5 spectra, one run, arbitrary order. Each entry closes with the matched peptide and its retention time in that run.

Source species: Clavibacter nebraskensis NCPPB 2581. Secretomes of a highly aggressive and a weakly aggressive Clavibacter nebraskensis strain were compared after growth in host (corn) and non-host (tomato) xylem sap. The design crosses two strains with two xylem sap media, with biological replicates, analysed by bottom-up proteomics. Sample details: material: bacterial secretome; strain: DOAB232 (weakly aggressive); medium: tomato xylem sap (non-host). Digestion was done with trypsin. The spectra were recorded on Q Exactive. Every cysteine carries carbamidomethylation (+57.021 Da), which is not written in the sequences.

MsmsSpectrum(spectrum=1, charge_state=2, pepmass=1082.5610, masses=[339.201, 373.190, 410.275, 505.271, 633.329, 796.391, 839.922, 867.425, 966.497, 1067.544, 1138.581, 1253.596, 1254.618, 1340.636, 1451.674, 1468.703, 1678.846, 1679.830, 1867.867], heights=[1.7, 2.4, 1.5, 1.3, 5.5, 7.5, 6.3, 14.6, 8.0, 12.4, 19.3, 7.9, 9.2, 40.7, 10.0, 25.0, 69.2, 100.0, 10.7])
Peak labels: 1678.846 -> y17+, 1340.636 -> y14+, 1468.703 -> y15+, 1138.581 -> y12+, 867.425 -> y9+, 1067.544 -> y11+, 1451.674 -> y15-NH3+, 966.497 -> y10+, 1253.596 -> y13+, 796.391 -> y8+, 839.922 -> y17++, 633.329 -> y7+, 373.190 -> AIGM internal, 339.201 -> PLQ internal, 505.271 -> y5+
Candidates, best first: {"IAIGMPLQSDATVAYGASSVGR": "99%"}
Recorded at 49.9 min

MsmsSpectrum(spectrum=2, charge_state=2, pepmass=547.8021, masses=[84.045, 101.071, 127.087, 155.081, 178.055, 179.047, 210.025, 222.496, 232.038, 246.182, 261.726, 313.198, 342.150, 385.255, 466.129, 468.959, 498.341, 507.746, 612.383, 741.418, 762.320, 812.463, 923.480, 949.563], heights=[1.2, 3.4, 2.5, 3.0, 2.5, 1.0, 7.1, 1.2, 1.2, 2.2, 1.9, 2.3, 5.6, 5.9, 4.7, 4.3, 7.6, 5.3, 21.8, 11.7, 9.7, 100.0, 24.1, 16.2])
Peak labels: 812.463 -> y7+, 612.383 -> y5+, 741.418 -> y6+, 498.341 -> y4+, 385.255 -> y3+, 101.071 -> Q immonium, 155.081 -> b2+, 127.087 -> a2+, 84.045 -> E-H2O immonium
Candidates, best first: {"GPQAENIRPL": "99%"}
Recorded at 30.9 min

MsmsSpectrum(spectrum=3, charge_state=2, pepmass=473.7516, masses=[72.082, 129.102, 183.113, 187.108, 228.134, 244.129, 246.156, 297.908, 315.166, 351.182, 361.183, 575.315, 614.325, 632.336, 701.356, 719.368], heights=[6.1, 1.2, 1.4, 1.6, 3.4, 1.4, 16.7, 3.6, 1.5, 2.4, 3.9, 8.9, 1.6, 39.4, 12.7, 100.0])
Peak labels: 719.368 -> y7+, 632.336 -> y6+, 246.156 -> y2+, 575.315 -> y5+, 72.082 -> V immonium, 361.183 -> y3+, 228.134 -> b3+, 351.182 -> y7-H2O++, 187.108 -> VS internal, 614.325 -> y6-H2O+, 315.166 -> b4+, 244.129 -> GVS internal
Candidates, best first: {"AGVSGTIDAR": "99%"}
Recorded at 20.1 min

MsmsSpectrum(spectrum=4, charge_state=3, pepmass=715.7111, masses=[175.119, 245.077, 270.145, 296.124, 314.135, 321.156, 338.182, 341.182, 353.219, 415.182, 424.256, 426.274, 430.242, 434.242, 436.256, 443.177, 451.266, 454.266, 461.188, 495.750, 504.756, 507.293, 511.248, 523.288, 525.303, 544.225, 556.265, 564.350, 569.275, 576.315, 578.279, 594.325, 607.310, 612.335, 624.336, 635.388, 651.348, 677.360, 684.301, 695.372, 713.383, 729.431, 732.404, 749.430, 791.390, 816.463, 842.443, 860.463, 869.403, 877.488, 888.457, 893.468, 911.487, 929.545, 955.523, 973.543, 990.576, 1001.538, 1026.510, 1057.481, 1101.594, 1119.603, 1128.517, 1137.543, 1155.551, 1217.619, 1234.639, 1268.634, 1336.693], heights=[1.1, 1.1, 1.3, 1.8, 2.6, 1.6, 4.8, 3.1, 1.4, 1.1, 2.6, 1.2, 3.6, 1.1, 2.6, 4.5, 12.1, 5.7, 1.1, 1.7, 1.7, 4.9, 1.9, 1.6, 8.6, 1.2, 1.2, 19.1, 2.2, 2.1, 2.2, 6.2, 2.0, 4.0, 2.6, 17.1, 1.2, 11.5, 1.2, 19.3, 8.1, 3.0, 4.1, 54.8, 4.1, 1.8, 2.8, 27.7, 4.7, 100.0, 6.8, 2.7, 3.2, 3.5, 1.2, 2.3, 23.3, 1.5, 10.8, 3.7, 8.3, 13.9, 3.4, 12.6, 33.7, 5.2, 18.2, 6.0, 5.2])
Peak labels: 877.488 -> y7+, 749.430 -> y6+, 1155.551 -> b12+, 860.463 -> y7-NH3+, 990.576 -> y8+, 695.372 -> b8-H2O+, 564.350 -> y4+, 1234.639 -> y10+, 635.388 -> y5+, 1137.543 -> b12-H2O+, 451.266 -> y3+, 1026.510 -> b11+, 525.303 -> b6+, 713.383 -> b8+, 594.325 -> b7-H2O+, 1268.634 -> b13+, 454.266 -> b5+, 1217.619 -> y10-NH3+, 507.293 -> b6-H2O+, 338.182 -> y2+, 443.177 -> PTDE internal, 732.404 -> y6-NH3+, 612.335 -> b7+, 911.487 -> b10+, 341.182 -> b4+, 893.468 -> b10-H2O+, 314.135 -> PTD internal, 424.256 -> PAALA internal, 436.256 -> b5-H2O+, 973.543 -> y8-NH3+, 296.124 -> PTD-H2O internal, 321.156 -> y2-NH3+, 353.219 -> PAAL internal, 270.145 -> b3+, 556.265 -> PTDEI internal, 426.274 -> a5+, 175.119 -> y1+, 245.077 -> DE internal, 434.242 -> y3-NH3+, 415.182 -> TPTD internal
Candidates, best first: {"TPAALASTPTDEIQNAIIYR": "99%"}
Recorded at 51.7 min

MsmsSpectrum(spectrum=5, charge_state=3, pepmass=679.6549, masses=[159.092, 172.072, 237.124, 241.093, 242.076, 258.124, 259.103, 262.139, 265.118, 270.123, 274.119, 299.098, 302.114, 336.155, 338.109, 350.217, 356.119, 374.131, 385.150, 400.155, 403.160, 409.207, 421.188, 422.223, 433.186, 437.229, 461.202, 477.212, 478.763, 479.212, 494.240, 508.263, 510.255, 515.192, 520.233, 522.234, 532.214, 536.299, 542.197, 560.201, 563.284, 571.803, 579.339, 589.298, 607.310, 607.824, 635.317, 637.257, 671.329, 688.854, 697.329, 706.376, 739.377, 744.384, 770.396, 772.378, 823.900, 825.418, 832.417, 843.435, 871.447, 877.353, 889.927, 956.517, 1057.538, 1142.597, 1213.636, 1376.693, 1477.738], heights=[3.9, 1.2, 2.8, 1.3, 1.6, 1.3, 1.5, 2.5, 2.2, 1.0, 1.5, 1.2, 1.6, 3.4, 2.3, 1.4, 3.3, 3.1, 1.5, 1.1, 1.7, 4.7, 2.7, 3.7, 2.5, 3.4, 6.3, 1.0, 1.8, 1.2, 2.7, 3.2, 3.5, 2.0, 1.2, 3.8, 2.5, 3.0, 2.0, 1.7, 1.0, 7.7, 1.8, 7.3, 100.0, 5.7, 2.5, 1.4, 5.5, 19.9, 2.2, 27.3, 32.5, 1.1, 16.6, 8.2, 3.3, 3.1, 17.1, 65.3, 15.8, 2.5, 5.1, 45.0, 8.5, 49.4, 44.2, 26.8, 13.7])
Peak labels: 607.310 -> y5+, 843.435 -> y7+, 1142.597 -> y9+, 956.517 -> y8+, 1213.636 -> y10+, 739.377 -> y12++, 706.376 -> y6+, 1376.693 -> y11+, 688.854 -> y11++, 832.417 -> y13++, 1477.738 -> y12+, 571.803 -> y9++, 589.298 -> y5-H2O+, 461.202 -> PTFD internal, 889.927 -> y14++, 409.207 -> y3+, 159.092 -> W immonium, 522.234 -> WTYA internal, 422.223 -> y7++, 510.255 -> y4+, 336.155 -> TYA internal, 437.229 -> WIH internal, 356.119 -> b5-H2O+, 823.900 -> y13-NH3++, 508.263 -> AWIH internal, 825.418 -> y7-H2O+, 374.131 -> b5+, 536.299 -> WIHV internal, 237.124 -> TY-CO internal, 421.188 -> YAW internal, 262.139 -> y2+, 877.353 -> b9-H2O+, 265.118 -> TY internal, 542.197 -> b6-H2O+, 478.763 -> y8++, 403.160 -> DWT internal, 302.114 -> DW internal, 274.119 -> DW-CO internal, 385.150 -> DWT-H2O internal, 259.103 -> b4+, 350.217 -> IHV internal, 258.124 -> AW internal, 241.093 -> b4-H2O+, 172.072 -> b3+, 563.284 -> y9-NH3++
Candidates, best first: {"GGGSDWTYAWIHVPTFDK": "99%"}
Recorded at 58.4 min